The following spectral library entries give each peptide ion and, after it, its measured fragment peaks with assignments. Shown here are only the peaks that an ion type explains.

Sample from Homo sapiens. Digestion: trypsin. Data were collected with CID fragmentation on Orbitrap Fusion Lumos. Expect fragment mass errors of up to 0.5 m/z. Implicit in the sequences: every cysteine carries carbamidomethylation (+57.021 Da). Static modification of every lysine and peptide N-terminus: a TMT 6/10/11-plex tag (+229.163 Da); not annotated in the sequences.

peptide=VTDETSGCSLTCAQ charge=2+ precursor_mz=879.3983
• 1540.76 (164) <b12>
• 1523.71 (147) <b12-NH3>
• 1380.71 (478) <b11>
• 1363.72 (125) <b11-NH3>
• 1279.66 (965) <b10>
• 1262.67 (148) <b10-NH3>
• 1167.65 (232) <b9+i>
• 1166.56 (259) <b9>
• 1084.52 (171) <y10>
• 1079.58 (737) <b8>
• 983.47 (326) <y9>
• 919.53 (146) <b7>
• 896.43 (226) <y8>
• 840.49 (146) <y7+i>
• 839.55 (217) <y7>
• 776.47 (402) <b5+i>
• 775.42 (629) <b5>
• 679.40 (482) <y6>
• 674.49 (270) <b4>
• 661.29 (172) <y6-H2O>
• 592.40 (120) <y5>
• 479.21 (1000) <y4>
• 379.16 (122) <y3+i>
• 378.17 (549) <y3>
P(correct): 99%